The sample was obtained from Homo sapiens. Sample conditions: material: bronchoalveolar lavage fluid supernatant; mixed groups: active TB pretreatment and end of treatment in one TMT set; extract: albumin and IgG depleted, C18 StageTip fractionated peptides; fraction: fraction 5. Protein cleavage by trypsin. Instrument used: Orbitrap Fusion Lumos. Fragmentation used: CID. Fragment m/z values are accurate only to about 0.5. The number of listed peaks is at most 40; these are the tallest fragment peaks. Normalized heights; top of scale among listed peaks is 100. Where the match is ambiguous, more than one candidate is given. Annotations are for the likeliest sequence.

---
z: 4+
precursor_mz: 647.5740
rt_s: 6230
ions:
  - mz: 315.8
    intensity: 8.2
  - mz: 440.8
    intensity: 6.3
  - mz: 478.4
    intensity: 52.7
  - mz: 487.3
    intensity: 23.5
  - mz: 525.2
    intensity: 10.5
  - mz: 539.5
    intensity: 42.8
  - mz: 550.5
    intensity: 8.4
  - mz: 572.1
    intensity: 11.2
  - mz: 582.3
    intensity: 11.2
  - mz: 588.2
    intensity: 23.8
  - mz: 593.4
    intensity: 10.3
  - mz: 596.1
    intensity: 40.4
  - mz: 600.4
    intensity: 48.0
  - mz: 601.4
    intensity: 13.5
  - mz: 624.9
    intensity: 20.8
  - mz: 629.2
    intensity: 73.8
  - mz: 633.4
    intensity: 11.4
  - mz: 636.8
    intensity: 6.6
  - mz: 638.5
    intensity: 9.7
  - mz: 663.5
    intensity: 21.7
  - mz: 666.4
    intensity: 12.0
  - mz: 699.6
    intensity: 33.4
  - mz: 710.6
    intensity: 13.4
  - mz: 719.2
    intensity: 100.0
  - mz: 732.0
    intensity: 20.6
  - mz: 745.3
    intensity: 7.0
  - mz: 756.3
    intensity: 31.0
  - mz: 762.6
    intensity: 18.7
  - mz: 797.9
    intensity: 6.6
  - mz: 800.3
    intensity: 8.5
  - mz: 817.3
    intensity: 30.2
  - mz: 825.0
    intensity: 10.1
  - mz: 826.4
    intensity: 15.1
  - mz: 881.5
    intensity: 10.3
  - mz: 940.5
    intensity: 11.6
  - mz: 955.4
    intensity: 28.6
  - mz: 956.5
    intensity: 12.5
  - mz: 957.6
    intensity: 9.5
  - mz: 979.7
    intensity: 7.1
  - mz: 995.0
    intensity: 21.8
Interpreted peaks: y(6) (745.3), y(8) +PI (955.4), y(15)++ (881.5), b(3) +[+229.1629]-SLG (487.3), b(4) +L (600.4), b(6) +PE (826.4), b(7) +N (940.5), b(8)++ +H (539.5), b(9)++ +I (596.1), b(11)++ +VF (719.2), b(13)++ +PV (817.3), b(16)++ +PID (979.7), b(4)-H2O (582.3), b(4) iso1 (601.4), y(8) iso1 (956.5)
Best candidate: [+229.1629]-SLGLPENHIVFPVPIDQC[+57.0215]IDG, carrying a calcium ion in place of two protons (+37.947 Da) at an undetermined site
Probability correct: 0.90
Source protein: Neutrophil gelatinase-associated lipocalin (LCN2, P80188) | Location: 178-198 | Precursor neutral mass: 2586.267 Da